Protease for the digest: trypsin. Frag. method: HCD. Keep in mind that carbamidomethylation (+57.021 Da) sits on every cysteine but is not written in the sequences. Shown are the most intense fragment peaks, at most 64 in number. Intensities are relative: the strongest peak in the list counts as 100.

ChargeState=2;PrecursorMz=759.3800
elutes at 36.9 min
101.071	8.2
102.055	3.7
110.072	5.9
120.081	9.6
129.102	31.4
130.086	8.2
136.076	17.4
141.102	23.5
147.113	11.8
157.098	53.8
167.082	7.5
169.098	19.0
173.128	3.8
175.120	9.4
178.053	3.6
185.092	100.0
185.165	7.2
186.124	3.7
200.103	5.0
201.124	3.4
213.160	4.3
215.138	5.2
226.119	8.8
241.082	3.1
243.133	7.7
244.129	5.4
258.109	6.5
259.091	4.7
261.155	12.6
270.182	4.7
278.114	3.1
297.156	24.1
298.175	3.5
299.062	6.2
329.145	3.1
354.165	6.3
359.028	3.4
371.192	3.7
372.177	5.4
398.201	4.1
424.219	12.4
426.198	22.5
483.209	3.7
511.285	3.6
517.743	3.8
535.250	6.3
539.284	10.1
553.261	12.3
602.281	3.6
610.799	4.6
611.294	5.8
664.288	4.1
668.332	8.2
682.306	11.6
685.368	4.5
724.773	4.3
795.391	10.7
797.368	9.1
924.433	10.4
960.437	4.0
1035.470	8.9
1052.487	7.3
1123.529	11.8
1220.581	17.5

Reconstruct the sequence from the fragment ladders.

Precursor at m/z 759.3800 and 2+, hence neutral mass 1516.745 Da.

Reading from the C-terminal end, the y series starts at water plus a proton (19.018):
y1 147.113: +128.095 = K
y2 261.155: +114.042 = N
y3 424.219: +163.064 = Y
y4 553.261: +129.042 = E
y5 682.306: +129.045 = E
y6 795.391: +113.085 = L/I
y7 924.433: +129.042 = E
y8 1052.487: +128.054 = Q
y9 1123.529: +71.042 = A
y10 1220.581: +97.052 = P
Going from the last y ion to the whole peptide (MH+): 297.17 = an unassigned stretch

From the N-terminus, the b series, with one proton (1.007) as its origin:
b2 185.092: +184.085 = a gap, perhaps P + S
b3 298.175: +113.083 = L/I

From these steps alone: [gap 184.085]LPAQELEEYNK. Any L could be I.

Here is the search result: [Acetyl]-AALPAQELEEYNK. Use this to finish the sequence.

- [Acetyl]-AA: calculated 184.085, observed 184.085
Calculated mass 1516.741 Da; observed 1516.745 Da.

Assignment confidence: 0.99
Explained peaks: Imm-Q (101.071); Imm-E (102.055); y1-H2O (129.102); y1-NH3 (130.086); Imm-Y (136.076); int(PA-CO) (141.102); y1 (147.113); a2 (157.098); b2-H2O (167.082); int(PA) (169.098); b2 (185.092); int(AQ) (200.103); int(EL-CO) (215.138); int(EE-H2O) (241.082); int(EL) (243.133); y2-NH3 (244.129); int(QE) (258.109); int(EE) (259.091); y2 (261.155); a3 (270.182); int(YN) (278.114); int(PAQ) (297.156); b3 (298.175); int(AQE) (329.145); int(ELE-H2O) (354.165); int(QEL) (371.192); int(ELE) (372.177); y6 2+ (398.201); y3 (424.219); int(PAQE) (426.198); y8-H2O 2+ (517.743); y4-H2O (535.250); int(PAQEL) (539.284); y4 (553.261); y10-NH3 2+ (602.281); y10 2+ (610.799); y5-H2O (664.288); y5 (682.306); y6 (795.391); y7 (924.433); y8-NH3 (1035.470); y8 (1052.487); y9 (1123.529); y10 (1220.581)